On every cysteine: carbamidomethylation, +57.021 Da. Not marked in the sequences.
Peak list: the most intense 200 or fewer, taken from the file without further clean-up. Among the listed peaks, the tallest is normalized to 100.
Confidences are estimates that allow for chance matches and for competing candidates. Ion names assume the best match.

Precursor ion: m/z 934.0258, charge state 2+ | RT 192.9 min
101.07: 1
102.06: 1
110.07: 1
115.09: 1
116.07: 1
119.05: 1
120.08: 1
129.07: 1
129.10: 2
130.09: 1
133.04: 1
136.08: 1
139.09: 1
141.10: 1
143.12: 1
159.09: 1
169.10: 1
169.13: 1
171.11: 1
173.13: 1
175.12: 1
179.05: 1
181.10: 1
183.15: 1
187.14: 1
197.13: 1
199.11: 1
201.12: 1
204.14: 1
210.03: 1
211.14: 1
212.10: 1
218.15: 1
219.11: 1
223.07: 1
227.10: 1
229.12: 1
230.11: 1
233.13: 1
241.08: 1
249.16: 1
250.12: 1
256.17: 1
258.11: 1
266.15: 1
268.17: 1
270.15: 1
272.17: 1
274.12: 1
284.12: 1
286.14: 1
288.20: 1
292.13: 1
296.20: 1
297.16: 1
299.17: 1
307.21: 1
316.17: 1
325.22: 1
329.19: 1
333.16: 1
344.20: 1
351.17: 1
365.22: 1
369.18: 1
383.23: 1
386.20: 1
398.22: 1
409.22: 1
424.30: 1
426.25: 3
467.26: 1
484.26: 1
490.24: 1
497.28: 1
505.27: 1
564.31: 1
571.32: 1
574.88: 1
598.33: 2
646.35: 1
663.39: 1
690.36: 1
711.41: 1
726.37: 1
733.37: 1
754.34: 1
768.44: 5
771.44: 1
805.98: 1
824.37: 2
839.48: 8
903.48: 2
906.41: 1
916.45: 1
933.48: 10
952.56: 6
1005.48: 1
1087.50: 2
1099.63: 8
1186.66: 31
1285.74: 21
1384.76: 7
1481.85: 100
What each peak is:
101.07 imm. Q
102.06 a1
120.08 imm. F
129.07 int AG
141.10 int AP-CO
143.12 int GL-CO
169.10 int AP
169.13 int PV-CO
171.11 int GL
175.12 y1
197.13 int PV
230.11 a2
241.08 b2-NH3
258.11 b2
266.15 int APP
270.15 int TAP
296.20 int PVV
325.22 int KPV
369.18 b3-NH3
383.23 int PVVS
386.20 b3
409.22 y4-NH3
424.30 int KPVV
426.25 y4
497.28 y5
564.31 b5-H2O
598.33 y6
663.39 b6-H2O
711.41 y7
768.44 b7
839.48 y9
952.56 y10
1099.63 b10
1186.66 y12
1285.74 y13
1481.85 y15
Peptide: EQKPVVSFIAGLTAPPGR
Est. probability: 99%
Other candidates: none in contention
Modifications: none; Elemental formula: C85H139N23O24; Precursor error: +0.4 ppm; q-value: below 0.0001; Source protein: Succinate--CoA ligase [ADP-forming] subunit alpha, mitochondrial (BN1205_084010, B9PTH6); Species: Toxoplasma gondii; Measured neutral mass: 1866.037 Da; Order not fixed by the main ion series: E1-Q2, P4-V5, P15-G17

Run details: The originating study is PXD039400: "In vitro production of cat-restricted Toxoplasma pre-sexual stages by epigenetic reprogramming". Species in the dataset: Homo sapiens and Toxoplasma gondii RH. Enzyme: trypsin. Which instrument? Q Exactive HF.